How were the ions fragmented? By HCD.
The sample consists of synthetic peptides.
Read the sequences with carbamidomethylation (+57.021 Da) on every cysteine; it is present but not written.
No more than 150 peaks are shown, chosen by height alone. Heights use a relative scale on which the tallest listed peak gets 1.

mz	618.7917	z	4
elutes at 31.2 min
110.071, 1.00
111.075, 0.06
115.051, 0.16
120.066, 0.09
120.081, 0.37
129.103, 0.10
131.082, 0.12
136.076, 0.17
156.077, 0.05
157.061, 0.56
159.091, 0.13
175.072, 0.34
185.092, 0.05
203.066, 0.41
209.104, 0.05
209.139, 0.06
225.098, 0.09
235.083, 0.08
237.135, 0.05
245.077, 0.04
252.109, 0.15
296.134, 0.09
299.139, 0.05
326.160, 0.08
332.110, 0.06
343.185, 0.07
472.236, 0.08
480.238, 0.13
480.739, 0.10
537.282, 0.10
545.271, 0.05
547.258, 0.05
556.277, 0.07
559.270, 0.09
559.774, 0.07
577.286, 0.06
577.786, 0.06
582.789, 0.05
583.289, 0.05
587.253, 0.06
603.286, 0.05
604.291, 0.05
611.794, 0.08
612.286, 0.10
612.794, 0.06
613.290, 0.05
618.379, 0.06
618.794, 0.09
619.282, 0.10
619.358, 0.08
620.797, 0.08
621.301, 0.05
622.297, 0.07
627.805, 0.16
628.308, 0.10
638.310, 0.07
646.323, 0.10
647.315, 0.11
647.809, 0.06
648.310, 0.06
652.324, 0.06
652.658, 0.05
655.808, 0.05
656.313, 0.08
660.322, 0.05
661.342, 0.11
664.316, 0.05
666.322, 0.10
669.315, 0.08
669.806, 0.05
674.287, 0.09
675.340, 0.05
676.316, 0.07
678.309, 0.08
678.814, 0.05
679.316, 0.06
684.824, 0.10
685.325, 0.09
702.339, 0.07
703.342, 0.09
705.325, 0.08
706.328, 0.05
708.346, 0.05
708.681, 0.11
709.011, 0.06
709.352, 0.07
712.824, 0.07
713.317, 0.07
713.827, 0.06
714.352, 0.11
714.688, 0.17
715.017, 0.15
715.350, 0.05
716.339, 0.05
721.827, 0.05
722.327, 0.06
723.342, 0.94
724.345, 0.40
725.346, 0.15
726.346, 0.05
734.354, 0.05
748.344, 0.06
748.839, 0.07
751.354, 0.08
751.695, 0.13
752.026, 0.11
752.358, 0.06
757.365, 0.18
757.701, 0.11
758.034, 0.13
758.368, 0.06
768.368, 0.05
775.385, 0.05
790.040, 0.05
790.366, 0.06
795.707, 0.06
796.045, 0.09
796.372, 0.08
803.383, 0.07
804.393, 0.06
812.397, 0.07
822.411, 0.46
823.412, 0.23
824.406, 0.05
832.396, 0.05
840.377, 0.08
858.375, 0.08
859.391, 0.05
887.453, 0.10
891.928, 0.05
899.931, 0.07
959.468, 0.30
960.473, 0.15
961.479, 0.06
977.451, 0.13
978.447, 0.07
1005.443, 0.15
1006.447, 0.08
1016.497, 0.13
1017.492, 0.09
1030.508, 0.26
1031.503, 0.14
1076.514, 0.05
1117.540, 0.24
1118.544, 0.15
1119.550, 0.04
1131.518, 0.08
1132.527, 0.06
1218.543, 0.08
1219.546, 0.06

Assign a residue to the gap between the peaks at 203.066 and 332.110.
The gap equals 129.044 and corresponds to glutamate (E), which has a residue mass of 129.043.

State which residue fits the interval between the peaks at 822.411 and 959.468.
The interval measures 137.057 and matches histidine (H), residue mass 137.059.

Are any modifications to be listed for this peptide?
No, there is none to report.

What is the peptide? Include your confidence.
1) SDEWRPSFVNHSAHVGERNFT: near certain, 99%

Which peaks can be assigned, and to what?
110.07 (immonium H); 111.08 (immonium H iso1); 120.07 (y1); 120.08 (immonium F); 159.09 (immonium W); 175.07 (a2); 185.09 (internal PS); 203.07 (b2); 209.10 (internal AH); 209.14 (internal HV-CO); 225.10 (internal HS); 237.14 (internal HV); 245.08 (internal DE); 252.11 (internal NH); 296.13 (internal HSA); 332.11 (b3); 343.19 (internal WR); 480.24 (y8^2); 480.74 (y8^2 iso1); 537.28 (y4); 545.27 (internal PSFVN); 559.27 (y10^2); 559.77 (y10^2 iso1); 618.79 (precursor^4); 627.81 (y11^2); 628.31 (y11^2 iso1); 648.31 (y5-H2O); 652.32 (y17^3); 652.66 (y17^3 iso1); 666.32 (y5); 674.29 (b5); 676.32 (y12-NH3^2); 678.31 (b11^2); 678.81 (b11^2 iso1); 679.32 (b11^2 iso2); 684.82 (y12^2); 685.33 (y12^2 iso1); 705.33 (y6-H2O); 706.33 (y6-H2O iso1); 712.82 (b12-H2O^2); 713.32 (b12-NH3^2); 714.35 (y18^3); 714.69 (y18^3 iso1); 715.02 (y18^3 iso2); 715.35 (y18^3 iso3); 721.83 (b12^2); 722.33 (b12^2 iso1); 723.34 (y6); 724.35 (y6 iso1); 725.35 (y6 iso2); 726.35 (y6 iso3); 734.35 (y13^2); 748.34 (b13-H2O^2); 748.84 (b13-NH3^2); 757.37 (y19^3); 757.70 (y19^3 iso1); 758.03 (y19^3 iso2); 758.37 (y19^3 iso3); 795.71 (y20^3); 796.05 (y20^3 iso1); 796.37 (y20^3 iso2); 822.41 (y7); 823.41 (y7 iso1); 858.38 (b7); 899.93 (y16^2); 959.47 (y8); 960.47 (y8 iso1); 961.48 (y8 iso2); 977.45 (a8); 978.45 (a8 iso1); 1005.44 (b8); 1006.45 (b8 iso1); 1030.51 (y9); 1031.50 (y9 iso1); 1117.54 (y10); 1118.54 (y10 iso1); 1119.55 (y10 iso2); 1218.54 (b10); 1219.55 (b10 iso1)